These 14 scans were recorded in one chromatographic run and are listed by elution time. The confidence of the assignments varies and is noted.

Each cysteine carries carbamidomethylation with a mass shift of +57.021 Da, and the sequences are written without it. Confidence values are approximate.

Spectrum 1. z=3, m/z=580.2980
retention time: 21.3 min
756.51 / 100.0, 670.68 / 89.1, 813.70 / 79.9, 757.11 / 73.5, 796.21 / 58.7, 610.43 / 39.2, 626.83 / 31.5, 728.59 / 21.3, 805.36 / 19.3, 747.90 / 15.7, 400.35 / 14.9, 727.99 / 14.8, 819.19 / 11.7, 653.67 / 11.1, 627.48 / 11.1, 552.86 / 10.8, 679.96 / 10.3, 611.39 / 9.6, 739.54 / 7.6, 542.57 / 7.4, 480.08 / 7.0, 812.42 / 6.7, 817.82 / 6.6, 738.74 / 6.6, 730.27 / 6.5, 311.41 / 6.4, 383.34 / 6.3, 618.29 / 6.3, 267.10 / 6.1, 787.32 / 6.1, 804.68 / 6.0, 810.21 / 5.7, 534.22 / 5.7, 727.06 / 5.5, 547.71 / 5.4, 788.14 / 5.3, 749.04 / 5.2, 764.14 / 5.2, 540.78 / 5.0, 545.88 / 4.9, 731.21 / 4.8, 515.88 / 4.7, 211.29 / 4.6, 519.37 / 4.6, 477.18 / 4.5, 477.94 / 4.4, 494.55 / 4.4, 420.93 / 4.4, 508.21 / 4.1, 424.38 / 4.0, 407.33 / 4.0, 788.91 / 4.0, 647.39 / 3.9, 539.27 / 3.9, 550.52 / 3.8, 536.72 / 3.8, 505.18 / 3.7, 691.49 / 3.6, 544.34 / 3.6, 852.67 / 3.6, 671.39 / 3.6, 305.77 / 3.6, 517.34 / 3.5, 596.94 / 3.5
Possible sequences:
1. LNGDSNANTNKPLPQR: 99%
Modified residues: none
Error: -2.1 ppm
Taxon: Drosophila melanogaster
Interpreted peaks: [(400.35, "y3 or b4"), (610.43, "y5"), (611.39, "y5 13C"), (626.83, "y11(2+)"), (670.68, "y12(2+) or b13(2+)"), (727.99, "y13(2+)"), (756.51, "y14(2+)"), (813.70, "y15(2+)"), (852.67, "y7")]

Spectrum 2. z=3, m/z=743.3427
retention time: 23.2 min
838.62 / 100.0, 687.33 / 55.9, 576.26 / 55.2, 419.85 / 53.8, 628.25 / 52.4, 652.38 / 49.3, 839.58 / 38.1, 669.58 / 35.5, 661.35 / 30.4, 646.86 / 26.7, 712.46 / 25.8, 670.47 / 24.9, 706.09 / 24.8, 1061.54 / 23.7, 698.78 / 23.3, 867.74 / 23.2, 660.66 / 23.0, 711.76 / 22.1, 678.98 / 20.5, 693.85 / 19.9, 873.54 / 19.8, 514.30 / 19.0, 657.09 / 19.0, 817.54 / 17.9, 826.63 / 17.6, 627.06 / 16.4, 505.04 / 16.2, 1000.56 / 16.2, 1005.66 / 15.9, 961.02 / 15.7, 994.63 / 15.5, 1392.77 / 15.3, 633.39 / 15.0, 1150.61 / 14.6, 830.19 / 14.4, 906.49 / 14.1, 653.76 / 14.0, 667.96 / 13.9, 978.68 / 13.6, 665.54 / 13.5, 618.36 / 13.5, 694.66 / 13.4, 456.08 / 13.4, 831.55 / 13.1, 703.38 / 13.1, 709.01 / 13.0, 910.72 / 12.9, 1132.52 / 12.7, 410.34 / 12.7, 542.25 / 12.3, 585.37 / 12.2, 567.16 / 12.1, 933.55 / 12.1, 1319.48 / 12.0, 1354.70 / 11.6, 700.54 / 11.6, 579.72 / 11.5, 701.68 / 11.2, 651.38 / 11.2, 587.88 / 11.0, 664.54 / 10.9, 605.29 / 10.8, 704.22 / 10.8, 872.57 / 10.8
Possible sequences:
1. SNQSNNSSASTPGSAPPSTPSPR: 90%
Modified residues: none
Error: -1.7 ppm
Taxon: Drosophila melanogaster
Interpreted peaks: [(419.85, "y8(2+)"), (456.08, "y4"), (576.26, "y12(2+)"), (628.25, "b6-17"), (651.38, "b14-18(2+)"), (669.58, "y14(2+)"), (838.62, "y8"), (839.58, "y8 13C"), (906.49, "y19(2+)"), (1150.61, "y12"), (1319.48, "b14")]

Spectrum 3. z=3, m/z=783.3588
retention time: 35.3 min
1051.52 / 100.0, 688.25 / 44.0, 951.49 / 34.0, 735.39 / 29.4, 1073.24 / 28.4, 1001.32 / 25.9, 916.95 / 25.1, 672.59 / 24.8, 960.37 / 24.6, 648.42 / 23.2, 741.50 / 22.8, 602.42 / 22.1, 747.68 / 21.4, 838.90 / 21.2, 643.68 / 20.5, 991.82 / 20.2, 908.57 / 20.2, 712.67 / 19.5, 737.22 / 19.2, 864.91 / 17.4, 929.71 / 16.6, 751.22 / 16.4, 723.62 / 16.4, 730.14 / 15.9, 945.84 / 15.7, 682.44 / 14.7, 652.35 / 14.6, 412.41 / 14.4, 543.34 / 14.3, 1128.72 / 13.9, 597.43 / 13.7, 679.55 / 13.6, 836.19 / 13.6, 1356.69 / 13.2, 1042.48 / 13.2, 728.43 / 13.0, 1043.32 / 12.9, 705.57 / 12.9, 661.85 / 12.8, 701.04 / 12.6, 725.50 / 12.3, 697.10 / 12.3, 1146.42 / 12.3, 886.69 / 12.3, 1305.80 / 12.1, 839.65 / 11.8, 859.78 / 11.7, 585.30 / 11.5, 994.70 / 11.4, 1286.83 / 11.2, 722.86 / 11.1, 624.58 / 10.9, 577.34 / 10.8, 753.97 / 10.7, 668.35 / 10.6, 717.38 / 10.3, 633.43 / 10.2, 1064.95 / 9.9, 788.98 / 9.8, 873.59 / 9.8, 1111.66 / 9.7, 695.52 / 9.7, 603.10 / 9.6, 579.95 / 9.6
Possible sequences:
1. TQTVSNQSQAGTGSDLTSSMYGK: 90%
Modified residues: none
Error: -2.2 ppm
Taxon: Drosophila melanogaster
Interpreted peaks: [(585.30, "y5"), (602.42, "b12(2+)"), (652.35, "y13(2+)"), (688.25, "y14(2+)"), (838.90, "b17(2+)"), (859.78, "y17(2+)"), (873.59, "b18-18(2+)"), (1001.32, "y9"), (1073.24, "b21(2+)")]

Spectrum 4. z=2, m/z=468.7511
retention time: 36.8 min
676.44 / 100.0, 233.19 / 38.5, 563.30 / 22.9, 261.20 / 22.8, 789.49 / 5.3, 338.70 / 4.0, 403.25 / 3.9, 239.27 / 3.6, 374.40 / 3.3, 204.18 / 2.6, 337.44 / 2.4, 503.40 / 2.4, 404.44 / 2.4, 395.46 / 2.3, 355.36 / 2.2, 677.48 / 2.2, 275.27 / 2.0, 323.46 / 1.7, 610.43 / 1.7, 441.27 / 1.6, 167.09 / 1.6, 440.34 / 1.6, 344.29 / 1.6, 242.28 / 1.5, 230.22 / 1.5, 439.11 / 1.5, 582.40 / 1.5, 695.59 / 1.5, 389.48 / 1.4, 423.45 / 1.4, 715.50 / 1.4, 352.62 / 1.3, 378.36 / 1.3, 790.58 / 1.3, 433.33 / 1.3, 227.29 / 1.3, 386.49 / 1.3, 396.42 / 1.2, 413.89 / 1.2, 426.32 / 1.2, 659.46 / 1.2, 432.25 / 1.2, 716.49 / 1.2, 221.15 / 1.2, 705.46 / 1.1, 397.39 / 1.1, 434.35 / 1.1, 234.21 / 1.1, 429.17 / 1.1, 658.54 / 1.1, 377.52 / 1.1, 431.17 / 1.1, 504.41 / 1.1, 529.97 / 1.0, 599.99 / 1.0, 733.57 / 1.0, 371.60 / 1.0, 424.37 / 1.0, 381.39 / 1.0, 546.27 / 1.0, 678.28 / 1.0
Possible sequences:
1. FLLCQAGK: 99%
Modified residues: only the fixed ones
Error: -2.4 ppm
Taxon: Drosophila melanogaster
Interpreted peaks: [(204.18, "y2"), (233.19, "a2"), (261.20, "b2"), (338.70, "y6(2+)"), (374.40, "b3"), (395.46, "y7(2+)"), (403.25, "y4"), (563.30, "y5"), (676.44, "y6"), (677.48, "y6 13C"), (789.49, "y7"), (790.58, "y7 13C")]

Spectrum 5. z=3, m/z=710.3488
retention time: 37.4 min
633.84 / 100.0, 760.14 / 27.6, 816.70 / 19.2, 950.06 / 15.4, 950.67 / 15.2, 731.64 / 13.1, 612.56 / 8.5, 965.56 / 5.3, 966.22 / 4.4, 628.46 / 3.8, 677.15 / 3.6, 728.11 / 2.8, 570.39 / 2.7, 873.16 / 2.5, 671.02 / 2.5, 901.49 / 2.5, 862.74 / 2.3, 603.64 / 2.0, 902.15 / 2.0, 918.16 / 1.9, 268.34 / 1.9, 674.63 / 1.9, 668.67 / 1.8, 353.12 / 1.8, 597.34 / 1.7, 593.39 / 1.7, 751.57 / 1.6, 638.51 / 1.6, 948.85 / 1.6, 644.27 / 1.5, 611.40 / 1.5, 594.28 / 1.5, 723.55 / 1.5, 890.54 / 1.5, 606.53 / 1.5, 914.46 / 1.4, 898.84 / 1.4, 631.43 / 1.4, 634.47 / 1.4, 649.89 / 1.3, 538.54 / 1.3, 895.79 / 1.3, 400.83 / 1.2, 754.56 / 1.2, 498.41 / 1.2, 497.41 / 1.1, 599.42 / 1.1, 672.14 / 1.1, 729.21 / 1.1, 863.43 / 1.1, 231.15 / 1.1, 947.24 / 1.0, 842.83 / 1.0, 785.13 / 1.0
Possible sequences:
1. TEPGLLGPPQPNKM(+15.99)EGYER: 99%
Modified residues: oxidation on M14
Error: -0.6 ppm
Taxon: Drosophila melanogaster
Interpreted peaks: [(570.39, "y9(2+)"), (633.84, "y17(3+)"), (731.64, "y12(2+)"), (760.14, "y13(2+)"), (816.70, "y14(2+)"), (873.16, "y15(2+)"), (901.49, "y16(2+)"), (950.06, "y17(2+)")]

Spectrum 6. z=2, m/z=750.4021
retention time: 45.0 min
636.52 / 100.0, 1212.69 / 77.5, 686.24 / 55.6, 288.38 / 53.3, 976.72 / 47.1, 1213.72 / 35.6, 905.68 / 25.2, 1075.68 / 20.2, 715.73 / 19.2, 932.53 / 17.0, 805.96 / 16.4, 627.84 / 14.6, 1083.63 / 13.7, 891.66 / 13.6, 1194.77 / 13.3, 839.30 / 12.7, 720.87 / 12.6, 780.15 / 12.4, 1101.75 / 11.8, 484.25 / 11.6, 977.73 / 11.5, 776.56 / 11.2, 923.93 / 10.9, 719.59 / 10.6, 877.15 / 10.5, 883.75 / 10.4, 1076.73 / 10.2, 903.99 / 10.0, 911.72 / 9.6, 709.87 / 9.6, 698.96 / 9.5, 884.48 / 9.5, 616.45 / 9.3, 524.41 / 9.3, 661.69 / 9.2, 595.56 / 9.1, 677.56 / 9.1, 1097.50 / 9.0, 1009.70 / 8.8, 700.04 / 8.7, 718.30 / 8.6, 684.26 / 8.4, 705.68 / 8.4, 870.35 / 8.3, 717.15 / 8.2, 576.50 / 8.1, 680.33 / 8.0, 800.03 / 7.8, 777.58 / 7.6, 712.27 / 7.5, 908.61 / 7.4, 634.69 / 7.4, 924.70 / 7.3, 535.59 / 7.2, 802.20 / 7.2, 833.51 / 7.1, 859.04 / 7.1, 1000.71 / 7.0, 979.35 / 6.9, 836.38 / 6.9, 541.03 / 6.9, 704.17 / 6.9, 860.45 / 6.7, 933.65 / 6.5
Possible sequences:
1. IDPVVAECTQVLR: 90%
Modified residues: only the fixed ones
Error: +5.5 ppm
Taxon: Drosophila melanogaster
Interpreted peaks: [(288.38, "y2"), (524.41, "b5"), (595.56, "b6"), (616.45, "y5"), (636.52, "y11(2+)"), (776.56, "y6"), (884.48, "b8"), (905.68, "y7"), (976.72, "y8"), (977.73, "y8 13C"), (1075.68, "y9"), (1076.73, "y9 13C"), (1194.77, "b11-18"), (1212.69, "b11"), (1213.72, "b11 13C")]

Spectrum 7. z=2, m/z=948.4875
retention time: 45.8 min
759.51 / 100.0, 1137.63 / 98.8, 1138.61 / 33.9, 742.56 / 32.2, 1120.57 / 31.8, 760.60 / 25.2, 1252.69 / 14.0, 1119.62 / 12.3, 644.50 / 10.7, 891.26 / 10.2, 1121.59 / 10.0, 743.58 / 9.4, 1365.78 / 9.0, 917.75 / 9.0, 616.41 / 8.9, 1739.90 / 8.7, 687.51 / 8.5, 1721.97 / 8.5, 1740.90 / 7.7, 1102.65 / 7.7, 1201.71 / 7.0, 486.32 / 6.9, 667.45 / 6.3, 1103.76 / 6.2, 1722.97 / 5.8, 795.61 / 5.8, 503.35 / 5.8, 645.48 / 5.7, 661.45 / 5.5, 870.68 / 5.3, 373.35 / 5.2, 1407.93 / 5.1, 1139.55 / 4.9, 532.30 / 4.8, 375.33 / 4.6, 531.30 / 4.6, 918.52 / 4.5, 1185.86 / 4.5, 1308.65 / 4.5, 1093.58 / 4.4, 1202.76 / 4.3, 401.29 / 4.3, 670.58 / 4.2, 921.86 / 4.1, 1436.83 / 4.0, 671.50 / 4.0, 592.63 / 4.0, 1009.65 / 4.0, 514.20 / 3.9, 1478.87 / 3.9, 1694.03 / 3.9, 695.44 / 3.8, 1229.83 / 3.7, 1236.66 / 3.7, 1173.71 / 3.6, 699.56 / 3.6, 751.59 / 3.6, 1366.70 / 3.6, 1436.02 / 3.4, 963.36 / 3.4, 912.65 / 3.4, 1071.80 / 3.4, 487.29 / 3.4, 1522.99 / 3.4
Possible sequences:
1. RNFILDQTNVYASAQR: 99%
Modified residues: none
Error: -2.4 ppm
Interpreted peaks: [(401.29, "b3-17"), (503.35, "a4"), (531.30, "b4"), (532.30, "y5"), (616.41, "a5"), (644.50, "b5"), (645.48, "b5 13C"), (695.44, "y6"), (742.56, "b6-17"), (743.58, "b6-17 13C"), (759.51, "b6"), (760.60, "b6 13C"), (1009.65, "y9"), (1102.65, "b9"), (1103.76, "b9 13C"), (1119.62, "y10-18"), (1120.57, "y10-17"), (1121.59, "y10-17 13C"), (1137.63, "y10"), (1138.61, "y10 13C"), (1173.71, "a10"), (1201.71, "b10"), (1202.76, "b10 13C"), (1252.69, "y11"), (1365.78, "y12"), (1366.70, "y12 13C"), (1478.87, "y13"), (1522.99, "b13"), (1694.03, "a15"), (1721.97, "b15"), (1739.90, "y15"), (1740.90, "y15 13C")]

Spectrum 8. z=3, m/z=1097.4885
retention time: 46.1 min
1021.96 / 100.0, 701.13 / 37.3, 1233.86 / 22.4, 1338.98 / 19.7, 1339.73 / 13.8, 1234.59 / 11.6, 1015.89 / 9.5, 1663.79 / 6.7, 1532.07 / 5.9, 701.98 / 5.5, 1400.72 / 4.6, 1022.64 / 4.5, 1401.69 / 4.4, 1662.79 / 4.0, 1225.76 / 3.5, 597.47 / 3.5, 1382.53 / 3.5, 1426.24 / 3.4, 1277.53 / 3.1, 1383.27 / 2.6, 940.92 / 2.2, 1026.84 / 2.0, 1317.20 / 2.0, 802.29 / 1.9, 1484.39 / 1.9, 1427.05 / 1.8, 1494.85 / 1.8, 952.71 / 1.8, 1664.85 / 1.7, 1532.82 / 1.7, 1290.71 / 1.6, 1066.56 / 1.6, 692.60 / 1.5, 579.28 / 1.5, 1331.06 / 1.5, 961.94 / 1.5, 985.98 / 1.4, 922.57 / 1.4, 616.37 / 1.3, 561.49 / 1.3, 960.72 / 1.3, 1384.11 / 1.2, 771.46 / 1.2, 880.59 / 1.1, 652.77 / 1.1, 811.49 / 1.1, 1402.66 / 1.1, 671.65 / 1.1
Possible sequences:
1. EVPDSSPIPSVMGDYNSDPPCSSSNPANNKK: 90%
Modified residues: only the fixed ones
Error: -2.0 ppm
Interpreted peaks: [(701.13, "y13(2+)"), (1015.89, "y29-18(3+) or y29-17(3+)"), (1026.84, "y19(2+)"), (1233.86, "y23(2+)"), (1338.98, "y25(2+)"), (1400.72, "y13"), (1401.69, "y13 13C"), (1532.07, "y29(2+)")]

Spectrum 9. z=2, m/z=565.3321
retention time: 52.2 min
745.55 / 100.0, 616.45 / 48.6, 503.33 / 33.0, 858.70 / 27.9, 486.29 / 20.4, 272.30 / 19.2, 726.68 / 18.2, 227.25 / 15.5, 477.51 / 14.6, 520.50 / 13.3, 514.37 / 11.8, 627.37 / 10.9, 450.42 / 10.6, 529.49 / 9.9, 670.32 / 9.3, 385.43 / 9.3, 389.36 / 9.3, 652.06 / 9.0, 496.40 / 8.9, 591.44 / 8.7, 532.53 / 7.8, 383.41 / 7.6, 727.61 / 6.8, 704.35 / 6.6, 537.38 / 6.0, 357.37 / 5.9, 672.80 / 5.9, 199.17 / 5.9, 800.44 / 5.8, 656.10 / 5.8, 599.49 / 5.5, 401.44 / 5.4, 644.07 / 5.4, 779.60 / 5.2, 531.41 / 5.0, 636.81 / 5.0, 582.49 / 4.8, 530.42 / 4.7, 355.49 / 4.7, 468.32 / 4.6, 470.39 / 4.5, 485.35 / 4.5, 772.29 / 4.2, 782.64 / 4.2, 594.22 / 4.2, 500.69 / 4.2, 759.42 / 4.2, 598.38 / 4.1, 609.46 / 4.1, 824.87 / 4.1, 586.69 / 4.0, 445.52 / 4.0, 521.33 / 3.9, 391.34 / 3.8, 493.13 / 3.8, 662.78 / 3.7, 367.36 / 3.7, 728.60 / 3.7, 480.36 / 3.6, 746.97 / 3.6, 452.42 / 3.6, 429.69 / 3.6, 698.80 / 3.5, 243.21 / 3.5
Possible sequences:
1. SALLELNTLR: 99%
Modified residues: none
Error: -0.6 ppm
Taxon: Drosophila melanogaster
Interpreted peaks: [(272.30, "b3"), (357.37, "a4"), (367.36, "b4-18"), (385.43, "b4"), (389.36, "y3"), (477.51, "y8-18(2+)"), (485.35, "y4-18"), (486.29, "y4-17 or y8(2+)"), (496.40, "b5-18"), (503.33, "y4"), (514.37, "b5"), (598.38, "y5-18"), (609.46, "b6-18"), (616.45, "y5"), (627.37, "b6"), (745.55, "y6"), (858.70, "y7")]

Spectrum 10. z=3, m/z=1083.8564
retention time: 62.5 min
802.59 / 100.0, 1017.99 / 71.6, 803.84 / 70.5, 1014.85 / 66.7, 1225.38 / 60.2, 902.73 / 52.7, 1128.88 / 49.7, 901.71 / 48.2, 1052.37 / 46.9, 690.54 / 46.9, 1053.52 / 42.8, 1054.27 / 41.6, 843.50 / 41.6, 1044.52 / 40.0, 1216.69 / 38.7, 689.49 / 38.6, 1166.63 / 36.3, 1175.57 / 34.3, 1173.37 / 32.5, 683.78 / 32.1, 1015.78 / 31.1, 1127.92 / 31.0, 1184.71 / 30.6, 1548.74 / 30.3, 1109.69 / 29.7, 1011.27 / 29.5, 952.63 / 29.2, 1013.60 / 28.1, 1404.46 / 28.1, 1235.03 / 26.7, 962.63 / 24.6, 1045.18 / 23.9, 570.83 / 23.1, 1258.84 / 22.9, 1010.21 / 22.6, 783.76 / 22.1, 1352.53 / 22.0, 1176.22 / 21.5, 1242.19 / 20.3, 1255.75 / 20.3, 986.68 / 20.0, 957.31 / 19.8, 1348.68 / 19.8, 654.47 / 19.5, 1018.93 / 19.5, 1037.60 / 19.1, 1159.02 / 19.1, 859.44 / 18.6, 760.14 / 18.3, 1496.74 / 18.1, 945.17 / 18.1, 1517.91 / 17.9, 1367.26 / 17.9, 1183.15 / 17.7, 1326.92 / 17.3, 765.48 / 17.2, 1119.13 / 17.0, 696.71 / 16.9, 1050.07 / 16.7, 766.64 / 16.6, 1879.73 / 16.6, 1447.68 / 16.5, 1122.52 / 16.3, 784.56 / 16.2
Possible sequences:
1. EAPEEARPDNYM(+15.99)VSNGTNMLLVICATPIK: 65%
2. EAPEEARPDNYMVSNGTNM(+15.99)LLVICATPIK: 20%
Too few site-determining ions to place the modification firmly.
Taxon: Drosophila melanogaster
Interpreted peaks (first sequence): [(689.49, "y6"), (760.14, "b13(2+)"), (765.48, "b7-18"), (802.59, "y7"), (803.84, "b14(2+)"), (901.71, "y8"), (1014.85, "y9"), (1015.78, "y9 13C"), (1109.69, "b10"), (1127.92, "y10"), (1255.75, "b11-17"), (1258.84, "y11"), (1352.53, "b24-18(2+)")]

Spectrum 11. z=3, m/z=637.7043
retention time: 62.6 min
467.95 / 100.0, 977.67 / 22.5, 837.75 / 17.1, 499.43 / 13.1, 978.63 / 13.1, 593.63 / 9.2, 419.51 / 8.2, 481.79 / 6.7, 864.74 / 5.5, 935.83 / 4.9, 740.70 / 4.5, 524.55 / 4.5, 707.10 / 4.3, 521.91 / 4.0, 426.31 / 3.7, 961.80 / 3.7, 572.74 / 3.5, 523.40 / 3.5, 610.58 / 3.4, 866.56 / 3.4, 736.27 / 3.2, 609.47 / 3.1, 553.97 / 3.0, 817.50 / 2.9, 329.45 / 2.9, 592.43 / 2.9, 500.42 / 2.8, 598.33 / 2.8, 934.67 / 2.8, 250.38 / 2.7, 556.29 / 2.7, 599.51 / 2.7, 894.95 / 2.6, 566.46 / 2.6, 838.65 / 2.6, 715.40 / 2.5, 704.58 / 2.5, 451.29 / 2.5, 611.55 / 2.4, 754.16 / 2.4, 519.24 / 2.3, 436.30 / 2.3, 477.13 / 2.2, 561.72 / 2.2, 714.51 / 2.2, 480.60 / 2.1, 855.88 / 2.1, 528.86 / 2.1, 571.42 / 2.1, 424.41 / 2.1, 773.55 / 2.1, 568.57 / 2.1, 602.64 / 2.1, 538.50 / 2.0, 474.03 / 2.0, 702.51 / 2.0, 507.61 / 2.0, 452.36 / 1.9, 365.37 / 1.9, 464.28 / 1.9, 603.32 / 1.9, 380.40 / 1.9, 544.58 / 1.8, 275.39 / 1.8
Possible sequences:
1. LWHVSLQIPPGAIPAGVR: 90%
Modified residues: none
Error: +1.1 ppm
Taxon: Drosophila melanogaster
Interpreted peaks: [(419.51, "y9(2+)"), (467.95, "y10(2+)"), (499.43, "y5"), (500.42, "y5 13C"), (524.55, "y11(2+)"), (707.10, "b13(2+)"), (740.70, "y8"), (837.75, "y9"), (838.65, "y9 13C"), (864.74, "b7"), (934.67, "y10"), (977.67, "b8"), (978.63, "b8 13C")]

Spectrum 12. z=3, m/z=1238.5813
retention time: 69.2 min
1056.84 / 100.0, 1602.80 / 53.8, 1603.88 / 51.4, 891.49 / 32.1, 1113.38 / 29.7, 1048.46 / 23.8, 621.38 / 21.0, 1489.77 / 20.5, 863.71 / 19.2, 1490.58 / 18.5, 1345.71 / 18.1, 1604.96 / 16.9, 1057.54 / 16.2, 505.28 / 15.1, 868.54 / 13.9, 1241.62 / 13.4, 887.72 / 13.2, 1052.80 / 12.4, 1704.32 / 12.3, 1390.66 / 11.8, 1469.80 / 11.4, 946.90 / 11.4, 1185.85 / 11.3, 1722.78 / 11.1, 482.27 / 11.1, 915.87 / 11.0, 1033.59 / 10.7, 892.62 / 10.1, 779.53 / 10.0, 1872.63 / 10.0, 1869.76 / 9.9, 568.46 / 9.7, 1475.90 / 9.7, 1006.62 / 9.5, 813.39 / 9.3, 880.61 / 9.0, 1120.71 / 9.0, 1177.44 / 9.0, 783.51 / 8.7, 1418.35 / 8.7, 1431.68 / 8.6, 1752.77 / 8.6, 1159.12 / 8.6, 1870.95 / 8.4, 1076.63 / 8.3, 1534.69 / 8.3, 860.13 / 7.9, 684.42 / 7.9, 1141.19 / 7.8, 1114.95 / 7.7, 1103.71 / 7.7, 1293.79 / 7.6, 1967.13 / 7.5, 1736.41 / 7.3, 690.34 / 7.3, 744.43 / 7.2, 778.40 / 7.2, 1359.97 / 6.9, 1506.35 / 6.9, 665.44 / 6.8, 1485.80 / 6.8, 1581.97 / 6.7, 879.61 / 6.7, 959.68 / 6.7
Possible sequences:
1. DKPDAAENESADFVLPAVQNQEIPEDLICGICR: 99%
Modified residues: only the fixed ones
Error: -3.5 ppm
Taxon: Drosophila melanogaster
Interpreted peaks: [(505.28, "y4"), (568.46, "y9(2+)"), (665.44, "y5"), (778.40, "y6"), (813.39, "a8"), (891.49, "y7"), (892.62, "y7 13C"), (1006.62, "y8"), (1056.84, "y18(2+) or b20(2+)"), (1057.54, "b10"), (1113.38, "y19(2+)"), (1120.71, "b21(2+)"), (1241.62, "b23(2+)"), (1293.79, "y22(2+)"), (1345.71, "y11"), (1390.66, "b13"), (1489.77, "b14"), (1490.58, "b14 13C"), (1602.80, "y13 or b15")]

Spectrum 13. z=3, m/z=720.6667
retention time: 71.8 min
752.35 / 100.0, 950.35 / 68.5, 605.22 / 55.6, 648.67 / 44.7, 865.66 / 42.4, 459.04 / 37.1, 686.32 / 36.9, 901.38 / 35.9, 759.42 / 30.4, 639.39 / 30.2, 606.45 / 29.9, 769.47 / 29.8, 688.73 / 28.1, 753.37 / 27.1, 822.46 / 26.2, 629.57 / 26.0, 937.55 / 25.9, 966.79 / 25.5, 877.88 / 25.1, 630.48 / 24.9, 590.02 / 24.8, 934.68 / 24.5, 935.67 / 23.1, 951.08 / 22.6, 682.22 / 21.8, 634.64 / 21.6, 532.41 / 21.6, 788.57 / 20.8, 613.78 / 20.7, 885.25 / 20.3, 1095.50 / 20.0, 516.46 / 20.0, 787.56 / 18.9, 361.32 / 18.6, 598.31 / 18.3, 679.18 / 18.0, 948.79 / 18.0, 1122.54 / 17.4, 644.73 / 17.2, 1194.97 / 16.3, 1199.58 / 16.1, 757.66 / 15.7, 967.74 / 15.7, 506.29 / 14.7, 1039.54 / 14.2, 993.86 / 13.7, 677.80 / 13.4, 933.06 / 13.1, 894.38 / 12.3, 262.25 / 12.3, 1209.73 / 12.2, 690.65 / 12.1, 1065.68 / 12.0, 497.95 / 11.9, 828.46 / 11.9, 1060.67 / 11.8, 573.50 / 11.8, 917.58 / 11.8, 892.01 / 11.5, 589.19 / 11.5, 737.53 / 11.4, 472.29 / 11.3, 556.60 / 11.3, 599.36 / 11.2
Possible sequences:
1. RCQALASFMETLM(+15.99)DEVSR: 99%
Modified residues: oxidation on M13
Error: -1.2 ppm
Taxon: Drosophila melanogaster
Interpreted peaks: [(262.25, "y2"), (361.32, "y3"), (516.46, "b4"), (589.19, "b10-18(2+)"), (605.22, "y5 or y10-18(2+)"), (629.57, "b5"), (648.67, "b11(2+)"), (752.35, "y6"), (753.37, "y6 13C"), (787.56, "b7"), (865.66, "y7"), (917.58, "b8-17"), (934.68, "b8"), (950.35, "b16(2+)"), (966.79, "y8"), (967.74, "y8 13C"), (993.86, "b17(2+) or y17-18(2+)"), (1065.68, "b9")]

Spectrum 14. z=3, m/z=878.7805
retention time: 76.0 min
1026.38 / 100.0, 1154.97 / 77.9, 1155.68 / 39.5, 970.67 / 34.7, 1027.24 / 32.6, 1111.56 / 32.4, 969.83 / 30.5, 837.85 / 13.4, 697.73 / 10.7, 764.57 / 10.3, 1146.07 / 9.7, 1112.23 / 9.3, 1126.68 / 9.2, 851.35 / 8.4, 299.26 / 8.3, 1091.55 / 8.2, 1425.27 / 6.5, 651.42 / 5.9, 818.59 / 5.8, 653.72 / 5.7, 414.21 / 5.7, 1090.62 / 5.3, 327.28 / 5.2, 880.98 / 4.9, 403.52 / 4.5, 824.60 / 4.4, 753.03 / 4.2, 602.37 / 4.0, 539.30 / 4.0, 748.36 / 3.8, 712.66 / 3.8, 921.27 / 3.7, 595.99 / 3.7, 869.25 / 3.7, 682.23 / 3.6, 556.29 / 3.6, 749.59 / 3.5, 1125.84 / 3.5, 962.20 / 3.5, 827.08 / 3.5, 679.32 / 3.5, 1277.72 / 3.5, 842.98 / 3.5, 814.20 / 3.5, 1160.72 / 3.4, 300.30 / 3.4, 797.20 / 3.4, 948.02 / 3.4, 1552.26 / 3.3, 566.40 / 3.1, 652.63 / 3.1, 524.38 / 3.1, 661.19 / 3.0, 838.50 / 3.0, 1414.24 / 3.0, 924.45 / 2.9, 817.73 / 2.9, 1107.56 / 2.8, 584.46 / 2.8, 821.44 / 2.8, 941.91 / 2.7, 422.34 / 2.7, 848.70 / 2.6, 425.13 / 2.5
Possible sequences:
1. YYSGLIYTYSGLFCVVVNPYKK: 90%
Modified residues: only the fixed ones
Error: -1.6 ppm
Interpreted peaks: [(299.26, "a2"), (327.28, "b2"), (414.21, "b3"), (566.40, "b5-18"), (584.46, "b5"), (697.73, "b6"), (712.66, "y12(2+)"), (837.85, "y14(2+)"), (969.83, "y16(2+)"), (1026.38, "y17(2+)"), (1111.56, "y19(2+)"), (1146.07, "y20-18(2+) or y20-17(2+)"), (1154.97, "y20(2+)")]

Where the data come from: Sample: Drosophila melanogaster. The proteins underwent trypsin digestion. Fragment spectra were generated by CID and measured on LTQ Orbitrap Elite. Low-resolution MS/MS; allow 0.5 m/z on fragment masses.